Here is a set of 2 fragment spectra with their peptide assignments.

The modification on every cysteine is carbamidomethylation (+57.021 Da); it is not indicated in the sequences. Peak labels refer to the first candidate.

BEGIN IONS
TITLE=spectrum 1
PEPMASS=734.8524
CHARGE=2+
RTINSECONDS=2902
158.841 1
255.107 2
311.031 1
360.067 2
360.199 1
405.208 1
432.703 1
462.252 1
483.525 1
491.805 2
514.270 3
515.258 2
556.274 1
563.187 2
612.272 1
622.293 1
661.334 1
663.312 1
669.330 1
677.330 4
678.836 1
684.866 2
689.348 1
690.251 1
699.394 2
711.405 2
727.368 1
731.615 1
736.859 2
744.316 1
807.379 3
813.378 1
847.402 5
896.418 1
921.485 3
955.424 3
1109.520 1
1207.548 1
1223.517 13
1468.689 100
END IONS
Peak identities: {"462.252": "y4", "622.293": "y5 +C", "955.424": "y7 +FW", "677.330": "y10++ +RLE", "514.270": "b4", "661.334": "b5 +F", "847.402": "b6 +W", "1223.517": "b9 +CTD", "612.272": "b9++", "255.107": "b2-NH3", "1468.689": "prec"}
ID: DRLEFWCTDVK (prob. 99%)
Theoretical neutral mass: 1467.6816 Da; Mass error: +5.8 ppm; Protein's organism: Homo sapiens

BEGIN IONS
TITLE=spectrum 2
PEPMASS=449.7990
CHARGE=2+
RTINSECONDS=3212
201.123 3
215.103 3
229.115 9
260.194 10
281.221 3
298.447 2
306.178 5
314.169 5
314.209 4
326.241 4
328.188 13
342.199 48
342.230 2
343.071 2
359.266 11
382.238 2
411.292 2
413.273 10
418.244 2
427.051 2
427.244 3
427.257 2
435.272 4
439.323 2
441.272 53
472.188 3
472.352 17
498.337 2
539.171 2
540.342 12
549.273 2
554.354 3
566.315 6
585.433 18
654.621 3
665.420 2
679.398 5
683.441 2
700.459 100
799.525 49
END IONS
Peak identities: {"260.194": "y2 +IK", "359.266": "y3 +V", "472.352": "y4 +L", "585.433": "y5 +L", "700.459": "y6 +D", "799.525": "y7 +V", "314.169": "b3 +VVD", "427.257": "b4 +L", "540.342": "b5 +L", "683.441": "y6-NH3", "215.103": "int(VD)", "326.241": "int(LLV)", "328.188": "int(VDL)", "441.272": "int(VDLL)"}
ID: VVDLLVIK (prob. 99%)
Theoretical neutral mass: 897.5899 Da; Mass error: -7.2 ppm; Protein's organism: Homo sapiens

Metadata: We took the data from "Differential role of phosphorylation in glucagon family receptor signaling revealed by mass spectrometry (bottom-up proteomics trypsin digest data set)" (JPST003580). In terms of species, the sample is from Homo sapiens. The study asks which C-terminal tail residues of glucagon-family class B1 GPCRs (GCGR, GIPR, GLP-1R) become phosphorylated after agonist stimulation. In this bottom-up dataset, HEK293-derived cells transiently expressing FLAG-tagged GCGR or GIPR were stimulated for 10 min with 1 µM native peptide agonist or DMSO vehicle. In a further GCGR experiment, cells were treated with a biotinylated agonist or antagonist and the receptor was enriched on streptavidin. Receptors were immunoprecipitated or enriched and digested with trypsin for phosphopeptide quantification. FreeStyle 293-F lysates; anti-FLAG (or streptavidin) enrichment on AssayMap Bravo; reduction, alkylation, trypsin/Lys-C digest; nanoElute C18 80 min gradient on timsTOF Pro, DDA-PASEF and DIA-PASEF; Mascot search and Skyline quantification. Sample details: strain: FreeStyle 293-F; material: cells; treatment: vehicle (DMSO); time: 10 min. The protease here was trypsin.